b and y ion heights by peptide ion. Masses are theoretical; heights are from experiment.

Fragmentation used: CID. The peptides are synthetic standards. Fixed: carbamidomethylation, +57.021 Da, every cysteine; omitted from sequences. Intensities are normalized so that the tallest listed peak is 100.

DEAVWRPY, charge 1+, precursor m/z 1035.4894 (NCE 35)
316.114 4 b3
415.182 4 b4
601.262 3 b5
621.314 3 y4
720.383 1 y5
757.363 31 b6
791.420 52 y6
854.416 5 b7
920.462 100 y7

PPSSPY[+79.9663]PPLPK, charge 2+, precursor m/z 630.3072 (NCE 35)
195.113 1 b2
244.166 49 y2
282.145 2 b3
357.250 2 y3
369.177 17 b4
446.222 10 y7(2+)
466.230 3 b5
489.738 2 y8(2+)
533.254 1 y9(2+)
551.355 12 y5
581.781 16 y10(2+)
709.259 9 b6
794.385 1 y6
891.438 25 y7
903.365 3 b8
978.470 4 y8
1016.449 100 b9
1065.502 3 y9
1113.502 1 b10
1162.554 2 y10

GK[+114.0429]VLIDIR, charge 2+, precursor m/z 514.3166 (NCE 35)
175.119 8 y1
288.203 42 y2
300.167 32 b2
370.719 5 b6(2+)
399.235 65 b3
403.230 54 y3
427.261 2 b7(2+)
485.806 19 y7(2+)
625.403 35 b5
629.398 100 y5
728.466 100 y6
740.430 18 b6
853.514 8 b7

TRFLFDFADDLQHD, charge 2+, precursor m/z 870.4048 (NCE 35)
271.104 18 y2
399.162 3 y3
405.224 3 b3
407.172 1 y7(2+)
464.240 1 b7(2+)
499.758 3 b8(2+)
512.246 28 y4
518.309 6 b4
538.220 6 y9(2+)
557.272 11 b9(2+)
611.754 11 y10(2+)
614.785 8 b10(2+)
627.273 43 y5
665.377 18 b5
668.296 10 y11(2+)
671.327 10 b11(2+)
735.357 4 b12(2+)
741.830 12 y12(2+)
742.300 24 y6
780.404 95 b6
803.886 100 b13(2+)
813.337 56 y7
819.881 24 y13(2+)
927.472 22 b7
960.406 69 y8
998.509 15 b8
1075.433 13 y9
1113.536 64 b9
1222.501 11 y10
1228.563 57 b10
1335.585 1 y11
1341.647 33 b11
1469.706 84 b12
1482.654 6 y12

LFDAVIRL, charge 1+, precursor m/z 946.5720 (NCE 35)
288.203 1 y2
376.187 4 b3
401.287 1 y3
447.224 5 b4
500.355 2 y4
546.292 7 b5
571.393 100 y5
659.376 3 b6
686.420 5 y6
815.477 19 b7
833.488 92 y7

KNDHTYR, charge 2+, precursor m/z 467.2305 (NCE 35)
175.119 11 y1
243.145 6 b2
288.648 8 y4(2+)
338.182 9 y2
346.162 3 y5(2+)
358.172 34 b3
380.175 3 b6(2+)
403.183 56 y6(2+)
439.230 100 y3
495.231 7 b4
576.289 74 y4
596.279 3 b5
691.316 36 y5
759.342 9 b6
805.359 83 y6

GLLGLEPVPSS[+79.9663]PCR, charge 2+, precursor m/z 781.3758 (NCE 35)
284.197 1 b3
341.218 4 b4
432.202 10 y3
454.302 11 b5
490.207 3 y8(2+)
554.728 2 y9(2+)
583.345 32 b6
599.201 2 y4
639.781 8 y11(2+)
680.398 2 b7
686.233 30 y5
696.323 11 y12(2+)
752.865 3 y13(2+)
876.519 1 b9
882.354 5 y7
963.551 2 b10
979.407 100 y8
1108.449 5 y9
1130.549 2 b11
1221.533 2 y10
1278.555 4 y11